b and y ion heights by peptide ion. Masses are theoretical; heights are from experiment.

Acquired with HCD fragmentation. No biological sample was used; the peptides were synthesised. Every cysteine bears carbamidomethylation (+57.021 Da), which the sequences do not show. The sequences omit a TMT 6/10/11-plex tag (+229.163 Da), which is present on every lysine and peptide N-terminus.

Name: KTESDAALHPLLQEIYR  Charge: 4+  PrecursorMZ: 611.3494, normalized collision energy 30
175.119 111 y1
451.266 37 y3
471.270 296 b9+++
503.621 37 b10+++
510.292 148 b5++
516.298 481 y8++
541.315 111 b11+++
545.811 111 b6++
579.010 74 b12+++
580.309 74 y4
581.329 629 b7++
584.827 74 y9++
637.871 999 b8++
664.710 74 b14+++
706.401 296 b9++
708.367 185 y5
712.406 37 y12++
821.452 370 y6
934.536 111 y7
1031.588 518 y8
1161.652 37 b7
1274.736 148 b8

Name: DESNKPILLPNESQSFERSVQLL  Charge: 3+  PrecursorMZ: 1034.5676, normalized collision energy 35
132.102 20 y1
245.186 20 y2
345.197 90 b1
474.240 60 b2
516.790 310 b5++
561.272 20 b3
565.316 90 b6++
621.858 739 b7++
675.315 50 b4
678.400 999 b8++
715.446 70 y6
734.942 659 b9++
817.413 30 y14++
840.490 30 b11++
844.489 20 y7
905.012 20 b12++
948.528 10 b13++
991.557 60 y8
1012.557 20 b14++
1032.573 60 b5
1035.565 230 y18++
1056.073 10 b15++
1078.589 50 y9
1129.607 10 b16++
1206.648 30 y10
1242.709 30 b7
1293.680 80 y11
1314.732 20 y21++
1355.793 50 b8
1422.722 30 y12
1468.878 50 b9
1536.765 30 y13
1633.818 240 y14
1746.902 40 y15
1859.986 20 y16

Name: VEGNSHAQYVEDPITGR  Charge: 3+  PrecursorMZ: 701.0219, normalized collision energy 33
175.119 60 y1
232.140 20 y2
272.166 10 y5++
329.239 20 b1
333.188 30 y3
427.222 450 b6++
458.281 40 b2
462.740 410 b7++
515.303 20 b3
526.770 629 b8++
543.325 999 y5
608.301 320 b9++
629.346 110 b4
657.836 100 b10++
658.352 160 y6
693.344 30 y12++
716.378 390 b5
722.357 50 b11++
779.870 240 b12++
787.394 190 y7
822.392 10 y15++
853.437 100 b6
886.463 220 y8
924.474 70 b7
963.973 20 b16++
1049.526 260 y9
1052.532 10 b8
1177.585 170 y10
1248.622 150 y11

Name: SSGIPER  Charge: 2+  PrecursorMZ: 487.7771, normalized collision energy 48
175.119 849 y1
304.162 20 y2
317.202 110 b1
401.214 240 y3
404.234 220 b2
461.256 999 b3
514.298 20 y4
571.320 40 y5
574.340 260 b4
658.352 40 y6

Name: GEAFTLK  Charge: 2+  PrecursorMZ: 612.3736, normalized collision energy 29
287.192 210 b1
376.276 999 y1
416.234 979 b2
487.271 619 b3
489.360 490 y2
634.340 629 b4
735.387 529 b5
737.476 599 y4
808.513 779 y5
848.472 509 b6
937.556 200 y6

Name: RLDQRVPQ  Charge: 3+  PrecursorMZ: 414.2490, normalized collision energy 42
147.076 320 y1
193.639 290 b1++
244.129 509 y2
307.695 999 b3++
371.724 220 b4++
386.271 60 b1
449.775 50 b5++
499.299 100 y4
614.382 100 b3
627.357 140 y5
742.441 140 b4

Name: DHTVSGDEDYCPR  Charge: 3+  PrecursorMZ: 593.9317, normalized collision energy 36
175.119 130 y1
241.632 400 b2++
272.172 260 y2
292.156 689 b3++
341.690 70 b4++
345.197 200 b1
385.206 70 b5++
413.716 60 b6++
432.202 130 y3
471.230 130 b7++
482.256 679 b2
583.304 340 b3
593.265 70 b9++
595.266 619 y4
682.372 110 b4
710.293 330 y5
839.335 370 y6
954.362 130 y7
1011.384 390 y8
1098.416 999 y9
1185.522 20 b9
1197.484 120 y10

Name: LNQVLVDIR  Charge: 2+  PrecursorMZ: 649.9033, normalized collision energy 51
175.119 879 y1
288.203 999 y2
343.254 230 b1
403.230 20 y3
457.297 320 b2
585.356 420 b3
615.382 10 y5
684.424 130 b4
797.508 30 b5

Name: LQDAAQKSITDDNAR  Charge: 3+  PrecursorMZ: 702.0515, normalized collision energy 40
175.119 589 y1
246.156 110 y2
343.254 370 b1
360.199 999 y3
471.313 210 b2
475.226 709 y4
586.340 879 b3
590.253 70 y5
607.369 160 b7++
624.841 30 y9++
650.885 190 b8++
657.377 270 b4
688.870 30 y10++
691.301 150 y6
707.427 60 b9++
724.389 60 y11++
728.414 230 b5
757.951 20 b10++
759.907 280 y12++
804.385 110 y7
815.464 140 b11++
817.421 70 y13++
856.473 170 b6
872.978 190 b12++
881.450 70 y14++
891.417 240 y8
929.999 60 b13++
965.518 120 b14++
1248.675 50 y9
1376.733 20 y10
1447.770 20 y11

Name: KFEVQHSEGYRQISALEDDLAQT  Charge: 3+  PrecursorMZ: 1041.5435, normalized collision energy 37
120.066 89 y1
248.124 133 y2
432.273 222 b3++
481.807 155 b4++
545.837 555 b5++
587.428 222 b1
614.366 355 b6++
657.882 89 b7++
722.403 155 b8++
750.914 89 b9++
863.539 200 b3
910.496 89 b11++
962.608 133 b4
974.526 89 b12++
1031.068 89 b13++
1074.584 89 b14++
1090.666 244 b5
1110.102 266 b15++
1166.644 89 b16++
1231.166 133 b17++
1288.679 200 b18++
1346.193 999 b19++
1402.735 89 b20++